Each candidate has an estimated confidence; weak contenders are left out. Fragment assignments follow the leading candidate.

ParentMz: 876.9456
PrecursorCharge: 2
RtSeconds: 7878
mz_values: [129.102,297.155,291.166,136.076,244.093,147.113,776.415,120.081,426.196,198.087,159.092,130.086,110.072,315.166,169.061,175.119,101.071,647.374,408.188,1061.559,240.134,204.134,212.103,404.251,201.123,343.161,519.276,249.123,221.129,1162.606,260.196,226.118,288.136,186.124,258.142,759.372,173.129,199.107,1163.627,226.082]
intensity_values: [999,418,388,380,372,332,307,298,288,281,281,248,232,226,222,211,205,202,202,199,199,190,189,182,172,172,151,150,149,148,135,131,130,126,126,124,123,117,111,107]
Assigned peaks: 147.113 y1+ +K, 204.134 y2+ +G, 291.166 y3+ +S, 404.251 y4+ +I, 519.276 y5+ +D, 647.374 y6+ +K, 776.415 y7+ +E, 1061.559 y9+ +WV, 1162.606 y10+ +T, 244.093 b3+ +EGG, 343.161 b4+ +V, 129.102 y1-H2O+, 130.086 y1-NH3+, 186.124 y2-H2O+, 169.061 b2-H2O+, 226.082 b3-H2O+, 426.196 b5-H2O+, 315.166 a4+, 173.129 int. VT-CO, 201.123 int. VT, 221.129 int. TF-CO, 249.123 int. TF, 288.136 int. TW, 120.081 immonium F, 159.092 immonium W
Ranked matches:
- EGGVTFTWVEKDISGK, firm, 99%
Modifications: none
Calculated mass: 1751.8730 Da
Bonds covered: 11 of 15
Protein: Signal transducer and activator of transcription 3 (STAT3, P40763)
Location: 616-631
Neutral mass: 1751.877 Da

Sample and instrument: Sample source (organism): Homo sapiens. Experimental condition: strain: ZR-75-1; material: cultured breast cancer cells; health: breast carcinoma cell line; method: label-free LC-MS/MS, Q Exactive. The protease here was trypsin. Fragmentation was done with HCD.